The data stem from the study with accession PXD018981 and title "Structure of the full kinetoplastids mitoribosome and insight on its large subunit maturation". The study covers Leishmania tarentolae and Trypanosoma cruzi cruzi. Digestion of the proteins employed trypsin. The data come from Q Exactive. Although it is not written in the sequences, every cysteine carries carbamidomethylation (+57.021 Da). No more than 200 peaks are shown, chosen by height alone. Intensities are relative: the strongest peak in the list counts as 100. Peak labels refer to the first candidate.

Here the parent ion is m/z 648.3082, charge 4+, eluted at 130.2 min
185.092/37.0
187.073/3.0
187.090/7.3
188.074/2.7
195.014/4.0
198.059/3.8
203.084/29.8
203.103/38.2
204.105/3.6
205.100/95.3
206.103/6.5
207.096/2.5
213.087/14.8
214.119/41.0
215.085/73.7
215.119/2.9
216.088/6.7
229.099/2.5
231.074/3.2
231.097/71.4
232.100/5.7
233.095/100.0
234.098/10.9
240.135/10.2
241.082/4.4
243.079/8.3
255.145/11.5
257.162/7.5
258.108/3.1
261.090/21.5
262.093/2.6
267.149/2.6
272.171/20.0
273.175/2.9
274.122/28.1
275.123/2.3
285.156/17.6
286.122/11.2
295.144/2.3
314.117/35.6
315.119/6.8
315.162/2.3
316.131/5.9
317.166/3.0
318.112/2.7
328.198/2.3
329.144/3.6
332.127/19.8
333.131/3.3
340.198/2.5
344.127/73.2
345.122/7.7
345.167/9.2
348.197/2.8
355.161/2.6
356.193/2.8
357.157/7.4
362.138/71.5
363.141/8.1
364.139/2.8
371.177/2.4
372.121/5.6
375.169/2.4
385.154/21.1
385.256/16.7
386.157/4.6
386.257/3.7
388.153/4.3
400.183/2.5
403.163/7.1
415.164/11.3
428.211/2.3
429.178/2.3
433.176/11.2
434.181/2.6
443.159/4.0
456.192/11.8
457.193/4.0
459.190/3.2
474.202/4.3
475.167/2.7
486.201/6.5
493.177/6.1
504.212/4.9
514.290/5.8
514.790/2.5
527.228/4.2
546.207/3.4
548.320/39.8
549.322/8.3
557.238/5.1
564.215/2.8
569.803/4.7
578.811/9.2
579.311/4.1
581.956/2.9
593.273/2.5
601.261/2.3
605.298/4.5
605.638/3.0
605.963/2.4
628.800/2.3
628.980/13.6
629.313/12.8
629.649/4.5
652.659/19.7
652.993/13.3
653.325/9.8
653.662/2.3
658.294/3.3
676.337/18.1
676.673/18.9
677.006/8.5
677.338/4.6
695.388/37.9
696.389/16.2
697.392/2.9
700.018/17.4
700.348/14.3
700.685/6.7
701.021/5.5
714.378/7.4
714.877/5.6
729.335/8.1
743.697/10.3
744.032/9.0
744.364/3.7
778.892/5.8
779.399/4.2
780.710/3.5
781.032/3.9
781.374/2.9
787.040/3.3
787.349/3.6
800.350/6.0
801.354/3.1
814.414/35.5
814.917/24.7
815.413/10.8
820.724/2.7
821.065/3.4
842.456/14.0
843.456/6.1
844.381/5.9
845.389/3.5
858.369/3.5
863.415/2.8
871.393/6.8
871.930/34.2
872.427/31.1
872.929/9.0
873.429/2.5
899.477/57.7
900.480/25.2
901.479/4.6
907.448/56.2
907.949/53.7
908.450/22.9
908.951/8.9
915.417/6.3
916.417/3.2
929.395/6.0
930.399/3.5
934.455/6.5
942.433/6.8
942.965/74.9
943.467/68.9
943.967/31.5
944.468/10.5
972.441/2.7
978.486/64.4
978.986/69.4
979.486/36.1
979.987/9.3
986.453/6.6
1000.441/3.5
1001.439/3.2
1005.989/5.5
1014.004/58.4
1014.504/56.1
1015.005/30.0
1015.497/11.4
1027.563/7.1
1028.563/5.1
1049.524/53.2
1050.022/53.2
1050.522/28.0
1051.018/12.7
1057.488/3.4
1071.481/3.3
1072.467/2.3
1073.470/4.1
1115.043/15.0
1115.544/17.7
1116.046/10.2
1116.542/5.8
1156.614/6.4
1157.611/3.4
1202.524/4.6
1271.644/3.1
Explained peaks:
- 187.073: int(AD)
- 203.084: int(MA)
- 203.103: int(TE-CO)
- 204.105: int(TE-CO) iso1
- 205.100: a2
- 206.103: a2 iso1
- 213.087: int(TE-H2O)
- 214.119: int(AAA)
- 215.085: b2-H2O
- 215.119: int(AAA) iso1
- 216.088: b2-H2O iso1
- 231.097: int(TE)
- 232.100: int(TE) iso1
- 233.095: b2
- 234.098: b2 iso1
- 243.079: int(EM-H2O)
- 255.145: y2-NH3
- 258.108: int(AAD)
- 261.090: int(EM)
- 262.093: int(EM) iso1
- 267.149: int(FF-CO)
- 272.171: y2
- 273.175: y2 iso1
- 274.122: int(MAA)
- 275.123: int(MAA) iso1
- 285.156: int(AAAA)
- 295.144: int(FF)
- 314.117: int(EMA-H2O)
- 315.119: int(EMA-H2O) iso1
- 329.144: int(AAAD)
- 332.127: int(EMA)
- 333.131: int(EMA) iso1
- 344.127: b3-H2O
- 348.197: y5^2
- 362.138: b3
- 363.141: b3 iso1
- 385.256: y3
- 386.257: y3 iso1
- 403.163: int(EMAA)
- 433.176: int(TEMA)
- 434.181: int(TEMA) iso1
- 475.167: b4-H2O
- 493.177: b4
- 514.290: y8^2
- 514.790: y8^2 iso1
- 546.207: b5-H2O
- 548.320: y4
- 549.322: y4 iso1
- 564.215: b5
- 569.803: y9-H2O^2
- 578.811: y9^2
- 579.311: y9^2 iso1
- 605.298: y15^3
- 605.638: y15^3 iso1
- 628.980: y16^3
- 629.313: y16^3 iso1
- 629.649: y16^3 iso2
- 652.659: y17^3
- 652.993: y17^3 iso1
- 653.325: y17^3 iso2
- 653.662: y17^3 iso3
- 676.337: y18^3
- 676.673: y18^3 iso1
- 677.006: y18^3 iso2
- 677.338: y18^3 iso3
- 695.388: y5
- 696.389: y5 iso1
- 697.392: y5 iso2
- 700.018: y19^3
- 700.348: y19^3 iso1
- 700.685: y19^3 iso2
- 701.021: y19^3 iso3
- 714.378: y11^2
- 714.877: y11^2 iso1
- 743.697: y20^3
- 744.032: y20^3 iso1
- 744.364: y20^3 iso2
- 778.892: y12^2
- 779.399: y12^2 iso1
- 814.414: y13^2
- 814.917: y13^2 iso1
- 815.413: y13^2 iso2
- 842.456: y6
- 843.456: y6 iso1
- 863.415: y14-NH3^2
- 871.930: y14^2
- 872.427: y14^2 iso1
- 872.929: y14^2 iso2
- 873.429: y14^2 iso3
- 899.477: y7
- 900.480: y7 iso1
- 901.479: y7 iso2
- 907.448: y15^2
- 907.949: y15^2 iso1
- 908.450: y15^2 iso2
- 908.951: y15^2 iso3
- 934.455: y16-NH3^2
- 942.965: y16^2
- 943.467: y16^2 iso1
- 943.967: y16^2 iso2
- 944.468: y16^2 iso3
- 978.486: y17^2
- 978.986: y17^2 iso1
- 979.486: y17^2 iso2
- 979.987: y17^2 iso3
- 1014.004: y18^2
- 1014.504: y18^2 iso1
- 1015.005: y18^2 iso2
- 1027.563: y8
- 1028.563: y8 iso1
- 1049.524: y19^2
- 1050.022: y19^2 iso1
- 1050.522: y19^2 iso2
- 1051.018: y19^2 iso3
- 1115.043: y20^2
- 1115.544: y20^2 iso1
- 1116.046: y20^2 iso2
- 1116.542: y20^2 iso3
- 1156.614: y9
- 1157.611: y9 iso1
- 1271.644: y10
Possible sequences:
1. MTEMAAAAADAERDEKGFFYLPR	confident, 99%
Molecular formula: C113H172N30O36S2; Calculated monoisotopic mass: 2589.1992 Da; Error: +1.7 ppm; Share of listed intensity explained: 85%; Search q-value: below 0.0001; Source protein: Superoxide dismutase, putative (LtaPh_3027600, A0A640KMR3); Species: Leishmania tarentolae; Observed mass: 2589.204 Da